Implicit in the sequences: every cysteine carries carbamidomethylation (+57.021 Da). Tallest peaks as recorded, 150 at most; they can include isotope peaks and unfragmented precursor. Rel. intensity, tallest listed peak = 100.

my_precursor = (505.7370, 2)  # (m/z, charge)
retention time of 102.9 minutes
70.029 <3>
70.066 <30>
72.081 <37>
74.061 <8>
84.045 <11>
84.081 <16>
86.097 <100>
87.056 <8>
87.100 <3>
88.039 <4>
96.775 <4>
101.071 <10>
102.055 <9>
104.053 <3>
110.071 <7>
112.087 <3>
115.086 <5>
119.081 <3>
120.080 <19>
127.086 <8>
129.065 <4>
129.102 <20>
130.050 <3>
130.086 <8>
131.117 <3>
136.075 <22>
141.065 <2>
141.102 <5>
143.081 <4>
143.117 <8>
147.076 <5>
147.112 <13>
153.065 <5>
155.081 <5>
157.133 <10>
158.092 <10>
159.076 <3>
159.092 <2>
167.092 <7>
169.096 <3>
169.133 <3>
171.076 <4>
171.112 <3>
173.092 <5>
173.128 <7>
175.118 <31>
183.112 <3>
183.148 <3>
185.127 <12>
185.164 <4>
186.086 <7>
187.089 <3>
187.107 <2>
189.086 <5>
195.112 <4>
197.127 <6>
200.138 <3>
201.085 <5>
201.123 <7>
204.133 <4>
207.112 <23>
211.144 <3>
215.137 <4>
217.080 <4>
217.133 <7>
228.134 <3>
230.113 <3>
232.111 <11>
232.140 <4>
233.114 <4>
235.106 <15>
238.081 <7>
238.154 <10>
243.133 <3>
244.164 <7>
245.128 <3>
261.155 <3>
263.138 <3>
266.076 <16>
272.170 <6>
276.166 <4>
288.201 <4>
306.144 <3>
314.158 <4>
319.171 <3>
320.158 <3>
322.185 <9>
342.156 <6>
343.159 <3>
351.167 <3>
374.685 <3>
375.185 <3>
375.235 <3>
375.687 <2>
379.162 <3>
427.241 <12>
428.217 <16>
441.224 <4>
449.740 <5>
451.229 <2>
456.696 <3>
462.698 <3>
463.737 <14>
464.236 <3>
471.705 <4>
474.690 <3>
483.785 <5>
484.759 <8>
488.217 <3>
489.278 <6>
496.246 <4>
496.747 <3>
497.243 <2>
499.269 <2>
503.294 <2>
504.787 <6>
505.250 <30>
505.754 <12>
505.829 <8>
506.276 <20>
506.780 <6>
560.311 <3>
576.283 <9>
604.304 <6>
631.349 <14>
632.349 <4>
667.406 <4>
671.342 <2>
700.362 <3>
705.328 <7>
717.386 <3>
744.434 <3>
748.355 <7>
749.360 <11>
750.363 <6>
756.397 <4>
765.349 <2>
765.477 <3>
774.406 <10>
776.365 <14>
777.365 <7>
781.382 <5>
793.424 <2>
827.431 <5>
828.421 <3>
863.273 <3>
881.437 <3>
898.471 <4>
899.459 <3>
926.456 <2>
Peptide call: AYAEAWSGR, almost certain
Calculated mass: 1009.4617 Da
Explained intensity: 16%
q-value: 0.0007
Residues the ladder does not order: A1-Y2, A5-W6
Matched peaks: 175.118 y1; 232.140 y2; 319.171 y3; 576.283 y5; 705.328 y6; 776.365 y7; 235.106 b2; 306.144 b3; 158.092 y1-NH3; 207.112 a2; 84.045 immonium E-H2O; 102.055 immonium E; 112.087 immonium R-NH3; 136.075 immonium Y; 159.092 immonium W; 777.365 y7 isotope

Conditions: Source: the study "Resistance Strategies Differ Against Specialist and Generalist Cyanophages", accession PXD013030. Recorded for this sample: organism: Synechococcus; treatment: cyanophage infection. The proteins had been digested by trypsin. Acquisition details: instrument Q Exactive, fragmentation HCD.